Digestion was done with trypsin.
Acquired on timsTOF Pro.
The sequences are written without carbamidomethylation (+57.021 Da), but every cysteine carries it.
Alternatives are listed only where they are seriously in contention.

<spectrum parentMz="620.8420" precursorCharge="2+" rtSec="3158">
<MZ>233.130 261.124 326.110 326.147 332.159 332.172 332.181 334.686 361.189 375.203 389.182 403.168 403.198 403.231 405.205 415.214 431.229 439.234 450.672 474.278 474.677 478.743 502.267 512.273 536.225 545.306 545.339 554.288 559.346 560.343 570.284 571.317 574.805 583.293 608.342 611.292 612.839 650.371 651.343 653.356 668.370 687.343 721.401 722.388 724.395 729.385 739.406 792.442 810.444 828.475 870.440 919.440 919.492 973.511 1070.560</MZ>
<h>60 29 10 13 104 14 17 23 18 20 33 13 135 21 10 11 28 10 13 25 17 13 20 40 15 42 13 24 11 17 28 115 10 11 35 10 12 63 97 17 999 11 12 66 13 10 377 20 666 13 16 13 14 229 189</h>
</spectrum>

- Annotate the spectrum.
  668.37: y6+; 810.44: y8+; 739.41: y7+; 973.51: y9+; 1070.56: y10+; 403.20: PYAA internal; 571.32: y5+; 332.16: PYA internal; 651.34: y6-NH3+; 722.39: y7-NH3+; 233.13: PY-CO internal; 261.12: PY internal; 431.23: b4+; 554.29: y5-NH3+; 334.69: y6++; 403.23: a4+; 502.27: b5+; 792.44: y8-H2O+; 919.49: b10-H2O+; 478.74: y9-NH3++; 721.40: y7-H2O+

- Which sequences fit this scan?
  GLPYAAPPIGER
Match probability: 99%

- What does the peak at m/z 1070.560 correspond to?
  m/z 1070.560 is y10+: the last 10 residues (PYAAPPIGER), charge 1+.

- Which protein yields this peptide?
  Carboxylic ester hydrolase (si:ch211-71n6.4, A0A8C7PAC4, Oncorhynchus mykiss), residues 97 to 108 (other genes whose proteins hold it: 3).